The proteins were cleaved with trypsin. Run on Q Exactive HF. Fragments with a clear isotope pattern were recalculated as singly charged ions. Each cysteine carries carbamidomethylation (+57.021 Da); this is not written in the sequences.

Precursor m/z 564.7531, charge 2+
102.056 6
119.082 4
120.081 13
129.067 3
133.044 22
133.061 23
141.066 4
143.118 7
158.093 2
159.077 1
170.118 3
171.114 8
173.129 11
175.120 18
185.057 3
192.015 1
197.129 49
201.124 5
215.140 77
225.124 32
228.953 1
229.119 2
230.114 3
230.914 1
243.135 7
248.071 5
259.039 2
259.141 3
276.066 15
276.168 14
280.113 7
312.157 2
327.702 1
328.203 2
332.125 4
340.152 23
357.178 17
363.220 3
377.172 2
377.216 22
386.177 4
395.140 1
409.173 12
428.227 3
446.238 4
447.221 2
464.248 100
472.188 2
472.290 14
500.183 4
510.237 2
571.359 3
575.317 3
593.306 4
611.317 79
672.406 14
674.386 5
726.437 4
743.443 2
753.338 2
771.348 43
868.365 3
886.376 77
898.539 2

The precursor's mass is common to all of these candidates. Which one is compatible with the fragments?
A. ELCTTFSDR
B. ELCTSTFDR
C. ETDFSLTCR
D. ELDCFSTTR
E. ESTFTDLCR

D
Count the b and y ions that match: 4 for A, 3 for B, 1 for C, 9 for D and 1 for E.

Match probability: 0.99
Ions assigned:
102.056  a1+
120.081  immonium F
133.044  immonium C(cam)
158.093  y1-NH3+
175.120  y1+
201.124  int LD-CO
215.140  a2+
225.124  b2-H2O+
229.119  int LD
243.135  b2+
248.071  int DC-CO
259.141  y2-NH3+
276.066  int DC
276.168  y2+
340.152  b3-H2O+
377.172  y6-H2O++
377.216  y3+
386.177  y6++
395.140  int CFS
446.238  y4-H2O+
447.221  y4-NH3+
464.248  y4+
500.183  b4-H2O+
593.306  y5-H2O+
611.317  y5+
753.338  y6-H2O+
771.348  y6+
868.365  y7-H2O+
886.376  y7+